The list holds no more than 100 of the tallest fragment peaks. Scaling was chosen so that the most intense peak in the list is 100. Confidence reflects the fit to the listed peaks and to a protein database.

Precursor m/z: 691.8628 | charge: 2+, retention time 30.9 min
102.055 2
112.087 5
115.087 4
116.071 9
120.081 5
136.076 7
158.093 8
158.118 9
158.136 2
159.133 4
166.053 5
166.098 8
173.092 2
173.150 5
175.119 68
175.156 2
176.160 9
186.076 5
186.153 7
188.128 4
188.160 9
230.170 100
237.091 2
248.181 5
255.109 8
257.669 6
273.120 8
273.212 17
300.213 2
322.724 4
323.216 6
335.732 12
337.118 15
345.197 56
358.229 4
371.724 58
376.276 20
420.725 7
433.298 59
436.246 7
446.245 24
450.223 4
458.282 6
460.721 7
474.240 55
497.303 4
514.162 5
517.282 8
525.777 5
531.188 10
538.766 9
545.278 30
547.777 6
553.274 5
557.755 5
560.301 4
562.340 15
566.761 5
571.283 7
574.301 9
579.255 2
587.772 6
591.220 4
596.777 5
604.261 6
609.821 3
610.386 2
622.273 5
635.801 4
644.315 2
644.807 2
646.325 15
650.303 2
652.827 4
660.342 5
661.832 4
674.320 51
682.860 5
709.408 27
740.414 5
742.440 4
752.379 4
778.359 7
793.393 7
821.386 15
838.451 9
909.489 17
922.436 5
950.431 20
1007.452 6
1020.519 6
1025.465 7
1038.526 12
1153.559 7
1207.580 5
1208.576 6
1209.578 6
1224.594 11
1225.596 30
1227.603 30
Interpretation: [TMT6plex]-DEAEFEGK[TMT6plex]
Probability correct: 99%
Mods: a TMT 6/10/11-plex tag on the N-terminus and a TMT 6/10/11-plex tag on K8
Monoisotopic mass: 1381.7131 Da
Share of listed intensity explained: 48%
Backbone bonds with an ion: 7 of 7
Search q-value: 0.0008
Source protein: Queuosine 5'-phosphate N-glycosylase/hydrolase (QNG1, G3X8U3)
Protein positions: 192-199
Species: Mus musculus
Measured neutral mass: 1381.711 Da
Residues the ladder does not order: none
What each peak is:
* 102.055 = imm E
* 120.081 = imm F
* 230.170 = tag ion
* 345.197 = b1
* 376.276 = y1
* 433.298 = y2
* 446.245 = a2
* 474.240 = b2
* 517.282 = a3
* 545.278 = b3
* 562.340 = y3
* 646.325 = a4
* 674.320 = b4
* 682.860 = p-H2O(2+)
* 709.408 = y4
* 793.393 = a5
* 821.386 = b5
* 838.451 = y5
* 909.489 = y6
* 922.436 = a6
* 950.431 = b6
* 1007.452 = b7
* 1020.519 = y7-H2O
* 1038.526 = y7

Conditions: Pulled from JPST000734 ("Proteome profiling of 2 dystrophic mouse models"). Organism of origin: Mus musculus. Sample conditions: strain: C57BL/6 background; material: tibialis anterior muscle; health: mixed: healthy and Duchenne muscular dystrophy models; time: 80 weeks of age; multiplexed genotypes: wild type, mdx, mdx52 (3 mice each); fraction: IEF fraction 16. Proteins were proteolysed with trypsin. Fragment spectra were generated by HCD and measured on Q Exactive.